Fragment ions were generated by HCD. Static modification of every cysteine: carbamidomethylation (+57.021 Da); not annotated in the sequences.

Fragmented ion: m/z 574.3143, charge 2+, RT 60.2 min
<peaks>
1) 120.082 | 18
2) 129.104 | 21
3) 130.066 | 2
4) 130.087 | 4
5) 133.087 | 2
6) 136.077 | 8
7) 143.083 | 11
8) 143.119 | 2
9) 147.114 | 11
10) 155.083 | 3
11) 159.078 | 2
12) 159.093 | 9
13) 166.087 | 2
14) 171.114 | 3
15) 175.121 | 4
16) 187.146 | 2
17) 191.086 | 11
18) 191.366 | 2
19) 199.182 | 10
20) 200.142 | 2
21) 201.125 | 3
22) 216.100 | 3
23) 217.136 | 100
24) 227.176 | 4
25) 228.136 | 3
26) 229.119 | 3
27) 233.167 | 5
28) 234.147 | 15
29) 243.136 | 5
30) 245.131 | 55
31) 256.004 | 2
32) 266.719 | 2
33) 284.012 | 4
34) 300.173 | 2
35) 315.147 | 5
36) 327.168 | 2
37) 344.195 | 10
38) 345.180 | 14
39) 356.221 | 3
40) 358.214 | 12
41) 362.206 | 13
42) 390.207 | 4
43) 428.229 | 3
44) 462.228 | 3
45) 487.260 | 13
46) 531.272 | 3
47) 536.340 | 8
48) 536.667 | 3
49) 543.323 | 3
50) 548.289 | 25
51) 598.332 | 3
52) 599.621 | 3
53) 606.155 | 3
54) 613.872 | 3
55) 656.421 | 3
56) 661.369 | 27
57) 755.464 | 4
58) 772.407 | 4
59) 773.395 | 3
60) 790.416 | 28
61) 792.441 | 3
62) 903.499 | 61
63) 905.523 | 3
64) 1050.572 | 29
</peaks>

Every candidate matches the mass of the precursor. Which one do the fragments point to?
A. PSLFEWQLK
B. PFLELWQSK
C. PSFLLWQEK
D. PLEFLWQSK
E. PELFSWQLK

B, which is PFLELWQSK. A count of matched b and y ions gives 2 for A, 11 for B, 2 for C, 7 for D and 4 for E.

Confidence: firm
Identified fragments: 120.08 -> imm(F); 129.10 -> y1-H2O; 130.09 -> y1-NH3; 147.11 -> y1; 159.09 -> imm(W); 216.10 -> int QS; 217.14 -> a2; 234.15 -> y2; 243.14 -> int LE; 245.13 -> b2; 300.17 -> int LW; 315.15 -> int WQ; 344.20 -> y3-H2O; 345.18 -> y3-NH3; 356.22 -> int LEL; 358.21 -> b3; 362.21 -> y3; 390.21 -> int FLE; 487.26 -> b4; 548.29 -> y4; 661.37 -> y5; 772.41 -> y6-H2O; 773.40 -> y6-NH3; 790.42 -> y6; 903.50 -> y7; 1050.57 -> y8